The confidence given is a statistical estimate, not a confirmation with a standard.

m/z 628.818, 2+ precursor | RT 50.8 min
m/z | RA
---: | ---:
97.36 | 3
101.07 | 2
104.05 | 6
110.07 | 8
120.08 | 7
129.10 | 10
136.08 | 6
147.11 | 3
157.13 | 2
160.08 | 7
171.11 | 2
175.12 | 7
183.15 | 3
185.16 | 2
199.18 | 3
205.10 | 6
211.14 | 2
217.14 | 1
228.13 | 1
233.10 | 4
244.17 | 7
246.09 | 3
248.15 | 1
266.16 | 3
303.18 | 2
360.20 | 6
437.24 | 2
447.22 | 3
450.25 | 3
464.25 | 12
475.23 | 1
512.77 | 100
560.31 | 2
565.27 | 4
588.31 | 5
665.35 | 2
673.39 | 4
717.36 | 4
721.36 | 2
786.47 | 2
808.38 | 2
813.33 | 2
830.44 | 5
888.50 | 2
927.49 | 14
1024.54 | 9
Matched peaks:
imm. M 104.05
y1 175.12
internal-PL-CO 183.15
a2 205.10
internal-PL 211.14
b2 233.10
y3 303.18
y4 360.20
internal-PPLE 437.24
y9++ 464.25
y5 475.23
y10++ 512.77
y6 588.31
y7 717.36
y8 830.44
y9 927.49
y10 1024.54
ID: MTPPLELDGAGR, probability 0.99
Modified residues: none | Elemental formula: C53H89N15O18S | Explained intensity: 65% | Bond coverage: 9 of 11 | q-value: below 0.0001 | Organism: Paracoccus denitrificans | Neutral mass: 1255.621 Da
Probably co-isolated: HKPTFTPHMDM(+15.99)GDNVIIINADK (4+, m/z 628.31): y1 147.11, b2 266.16, y4 447.22, y5 560.31, y6 673.39, y7 786.47

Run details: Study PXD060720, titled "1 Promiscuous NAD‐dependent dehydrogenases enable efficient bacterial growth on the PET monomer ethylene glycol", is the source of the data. The sample was taken from Paracoccus denitrificans SD1. Sample conditions: material: cells. Digestion: trypsin. Instrument: Orbitrap Exploris 480 (fragmentation by HCD).